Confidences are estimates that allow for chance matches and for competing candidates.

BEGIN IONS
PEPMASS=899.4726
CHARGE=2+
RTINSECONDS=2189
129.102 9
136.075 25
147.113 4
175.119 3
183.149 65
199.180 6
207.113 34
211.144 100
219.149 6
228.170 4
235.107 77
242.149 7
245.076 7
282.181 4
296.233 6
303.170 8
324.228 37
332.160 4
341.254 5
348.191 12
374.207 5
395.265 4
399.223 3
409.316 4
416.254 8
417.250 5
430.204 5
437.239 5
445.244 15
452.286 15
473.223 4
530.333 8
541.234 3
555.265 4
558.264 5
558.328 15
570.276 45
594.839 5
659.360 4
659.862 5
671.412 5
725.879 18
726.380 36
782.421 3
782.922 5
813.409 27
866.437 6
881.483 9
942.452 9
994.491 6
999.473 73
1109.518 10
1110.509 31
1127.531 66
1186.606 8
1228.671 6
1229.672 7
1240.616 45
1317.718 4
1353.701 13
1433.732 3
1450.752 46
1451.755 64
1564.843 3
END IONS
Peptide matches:
* YALPLIQGESRPPIED - 99%
Molecular formula: C81H128N20O26
Calculated monoisotopic mass: 1796.9309 Da
Explained intensity: 88%
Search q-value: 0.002
Protein's organism: Acetivibrio thermocellus
Annotation: 136.075 is imm. Y; 183.149 is internal-LP-CO; 207.113 is a2; 211.144 is internal-LP; 235.107 is b2; 242.149 is internal-IQ; 245.076 is y2-H2O; 282.181 is internal-ALP; 324.228 is internal-LPL; 348.191 is b3; 395.265 is internal-ALPL; 417.250 is a4; 430.204 is internal-GESR; 437.239 is internal-PPIE; 445.244 is b4; 452.286 is internal-PLIQ; 473.223 is y4; 530.333 is a5; 555.265 is y10-H2O^2+; 558.328 is b5; 570.276 is y5; 671.412 is b6; 725.879 is y13^2+; 726.380 is y6; 782.421 is y14^2+; 782.922 is y14^2+ isotope; 813.409 is y7; 942.452 is y8; 999.473 is y9; 1109.518 is y10-H2O; 1110.509 is y10-NH3; 1127.531 is y10; 1228.671 is b11; 1229.672 is b11 isotope; 1240.616 is y11; 1353.701 is y12; 1433.732 is y13-NH3; 1450.752 is y13; 1451.755 is y13 isotope

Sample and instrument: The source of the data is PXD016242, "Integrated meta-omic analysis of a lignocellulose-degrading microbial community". Digested with trypsin. Mass spectrometer: Q Exactive. Fragmentation method: HCD.